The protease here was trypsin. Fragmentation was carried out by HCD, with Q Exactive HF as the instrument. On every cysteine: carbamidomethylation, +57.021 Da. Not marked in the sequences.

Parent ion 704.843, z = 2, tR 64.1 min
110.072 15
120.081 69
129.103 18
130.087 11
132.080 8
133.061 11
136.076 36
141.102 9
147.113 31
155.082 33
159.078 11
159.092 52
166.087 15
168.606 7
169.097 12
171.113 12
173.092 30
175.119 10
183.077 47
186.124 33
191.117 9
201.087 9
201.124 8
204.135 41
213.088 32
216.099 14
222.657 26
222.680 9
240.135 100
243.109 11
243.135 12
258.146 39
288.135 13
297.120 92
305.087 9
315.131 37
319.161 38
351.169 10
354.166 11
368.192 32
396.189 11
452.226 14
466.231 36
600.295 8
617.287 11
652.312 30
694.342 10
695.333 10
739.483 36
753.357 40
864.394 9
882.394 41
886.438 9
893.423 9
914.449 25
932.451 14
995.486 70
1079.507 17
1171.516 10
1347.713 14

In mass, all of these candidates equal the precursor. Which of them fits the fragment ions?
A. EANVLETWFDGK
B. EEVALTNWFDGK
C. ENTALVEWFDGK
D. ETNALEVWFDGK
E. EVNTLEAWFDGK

A
Number of matched b and y ions: 10 for A, 5 for B, 5 for C, 5 for D and 5 for E.

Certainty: 99%
Explained peaks: 120.081 F immonium, 129.103 y1-H2O, 130.087 y1-NH3, 147.113 y1, 159.092 W immonium, 173.092 a2, 183.077 b2-H2O, 186.124 y2-H2O, 201.087 b2, 204.135 y2, 243.135 int(LE), 288.135 int(TW), 297.120 b3-H2O, 315.131 b3, 319.161 y3, 396.189 b4-H2O, 466.231 y4, 652.312 y5, 753.357 y6, 864.394 y7-H2O, 882.394 y7, 995.486 y8